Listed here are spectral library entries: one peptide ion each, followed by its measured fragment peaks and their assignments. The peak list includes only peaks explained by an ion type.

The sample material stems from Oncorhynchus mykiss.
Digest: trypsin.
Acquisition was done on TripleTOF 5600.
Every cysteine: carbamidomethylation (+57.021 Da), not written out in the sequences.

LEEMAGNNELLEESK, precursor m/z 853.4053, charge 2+
215.141 32 a(2)
234.142 22 y(2)
243.137 100 b(2)
244.093 11 int NE
259.092 28 int EE
363.194 22 y(3)
372.174 56 b(3)
474.222 28 y(4)-18
605.307 33 y(5)
718.405 22 y(6)
847.449 16 y(7)
971.387 11 b(9)-17
1075.516 22 y(9)
1132.548 90 y(10)
1203.598 40 y(11)
1334.648 28 y(12)
1446.668 16 y(13)-17
1463.643 44 y(13)
Assignment confidence: 99%

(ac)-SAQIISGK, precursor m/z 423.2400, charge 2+
204.131 29 y(2)
291.167 100 y(3)
404.246 80 y(4)
517.344 59 y(5)
645.396 29 y(6)
716.433 29 y(7)
Assignment confidence: 99%

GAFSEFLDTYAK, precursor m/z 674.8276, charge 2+
218.148 17 y(2)
235.107 17 int FS
276.139 11 b(3)
345.150 11 b(4)-18
482.265 53 y(4)
492.212 11 b(5)
597.297 53 y(5)
710.369 29 y(6)
857.440 83 y(7)
986.474 58 y(8)
1055.484 23 y(9)-18
1073.516 100 y(9)
1220.597 11 y(10)
Assignment confidence: 99%